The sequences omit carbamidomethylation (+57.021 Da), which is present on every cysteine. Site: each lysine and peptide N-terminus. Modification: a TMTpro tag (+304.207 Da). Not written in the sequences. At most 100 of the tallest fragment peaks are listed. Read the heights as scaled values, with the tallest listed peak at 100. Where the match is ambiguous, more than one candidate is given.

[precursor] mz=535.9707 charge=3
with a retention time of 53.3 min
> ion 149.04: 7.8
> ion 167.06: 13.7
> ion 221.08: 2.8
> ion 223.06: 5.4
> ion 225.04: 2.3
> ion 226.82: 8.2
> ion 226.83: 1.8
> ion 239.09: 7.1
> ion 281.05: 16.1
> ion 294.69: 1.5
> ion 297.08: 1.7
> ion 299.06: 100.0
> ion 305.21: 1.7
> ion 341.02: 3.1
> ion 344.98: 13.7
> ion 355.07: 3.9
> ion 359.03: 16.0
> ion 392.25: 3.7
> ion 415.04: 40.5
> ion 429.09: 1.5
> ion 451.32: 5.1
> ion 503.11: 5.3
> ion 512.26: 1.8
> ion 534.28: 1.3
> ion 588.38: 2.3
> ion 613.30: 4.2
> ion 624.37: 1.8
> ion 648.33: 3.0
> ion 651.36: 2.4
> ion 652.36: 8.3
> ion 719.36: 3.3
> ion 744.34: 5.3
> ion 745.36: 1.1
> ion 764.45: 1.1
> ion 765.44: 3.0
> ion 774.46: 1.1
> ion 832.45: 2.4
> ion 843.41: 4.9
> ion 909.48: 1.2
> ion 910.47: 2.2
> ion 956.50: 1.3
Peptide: GGDNALWHK
How sure: fairly confident
Modifications: only the fixed ones
Calculated mass: 1604.8920 Da
Precursor mass error: -1.1 ppm
Intensity explained: 7%
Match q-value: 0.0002
Source protein: Predicted membrane protein (Bd3647, Q6MHA5)
Order taken from the database: G1-D3
Fragment annotation: {"y1": 451.32, "y2": 588.38, "y2 2+": 294.69, "y3": 774.46, "b3": 534.28, "b4": 648.33, "b5": 719.36, "b6": 832.45, "cleaved tag": 305.21}
Likely co-fragmented peptide: SPYIVMTHAER (3+), giving y4 512.26, y5 613.30, b3 652.36, y6 744.34, b4 765.44, y7 843.41, y8 956.50

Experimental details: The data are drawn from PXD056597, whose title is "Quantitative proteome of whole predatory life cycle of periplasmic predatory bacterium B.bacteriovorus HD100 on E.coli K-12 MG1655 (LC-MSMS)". Derived from Bdellovibrio bacteriovorus HD100. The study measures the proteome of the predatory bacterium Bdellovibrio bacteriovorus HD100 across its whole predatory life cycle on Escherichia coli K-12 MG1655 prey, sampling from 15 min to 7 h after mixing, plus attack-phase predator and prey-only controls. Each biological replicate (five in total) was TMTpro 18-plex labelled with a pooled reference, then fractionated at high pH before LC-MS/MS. Recorded for this sample: strain: HD100 and K-12 MG1655; material: cell pellet; genotype: wild type; medium: Ca/HEPES buffer. Digestion was done with trypsin. Analysis was carried out on Orbitrap Fusion Lumos.